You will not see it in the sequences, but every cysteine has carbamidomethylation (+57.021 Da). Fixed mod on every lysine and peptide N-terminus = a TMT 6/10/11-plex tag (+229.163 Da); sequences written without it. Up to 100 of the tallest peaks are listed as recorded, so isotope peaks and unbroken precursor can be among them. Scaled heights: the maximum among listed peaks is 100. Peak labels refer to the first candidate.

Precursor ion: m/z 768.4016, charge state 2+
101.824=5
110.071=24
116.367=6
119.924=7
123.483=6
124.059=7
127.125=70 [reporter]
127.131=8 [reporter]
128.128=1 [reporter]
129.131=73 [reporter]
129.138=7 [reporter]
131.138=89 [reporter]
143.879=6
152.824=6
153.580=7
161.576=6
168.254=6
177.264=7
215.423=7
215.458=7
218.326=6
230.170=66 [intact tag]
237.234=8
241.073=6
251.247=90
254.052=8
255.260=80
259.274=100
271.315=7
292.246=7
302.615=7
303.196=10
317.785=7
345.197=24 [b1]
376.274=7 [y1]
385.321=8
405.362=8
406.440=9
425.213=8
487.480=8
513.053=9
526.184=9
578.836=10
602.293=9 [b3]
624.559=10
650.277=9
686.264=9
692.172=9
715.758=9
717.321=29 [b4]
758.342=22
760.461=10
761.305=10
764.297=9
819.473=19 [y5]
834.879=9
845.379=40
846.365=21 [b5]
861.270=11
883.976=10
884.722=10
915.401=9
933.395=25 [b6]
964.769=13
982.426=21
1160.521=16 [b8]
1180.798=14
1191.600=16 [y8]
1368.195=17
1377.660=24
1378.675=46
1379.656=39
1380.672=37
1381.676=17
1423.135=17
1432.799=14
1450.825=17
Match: DQEDESLNK
Est. probability: 0.98
PTMs: only the fixed ones
Theoretical neutral mass: 1534.7881 Da
Precursor mass error: +0.4 ppm
Cleavages seen: 6 of 8
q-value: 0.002
Source protein: Rho GDP-dissociation inhibitor 3 (MGAL_10B057277, A0A8B6CJ27)
Protein's organism: Mytilus galloprovincialis

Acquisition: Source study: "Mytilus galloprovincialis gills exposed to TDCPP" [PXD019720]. Sample organism: Mytilus galloprovincialis. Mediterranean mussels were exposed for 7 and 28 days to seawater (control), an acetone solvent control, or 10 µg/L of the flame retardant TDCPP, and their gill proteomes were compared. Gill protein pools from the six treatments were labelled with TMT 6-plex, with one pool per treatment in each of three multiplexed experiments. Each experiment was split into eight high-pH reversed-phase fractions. Conditions of this sample: run type: fraction series; material: gills; mixed conditions: control, solvent control (acetone) and TDCPP 10 µg/L at 7 and 28 days; extract: high pH reversed-phase peptide fraction; fraction: fraction 1. Peptides were produced with trypsin as the protease. The data come from LTQ Orbitrap Elite.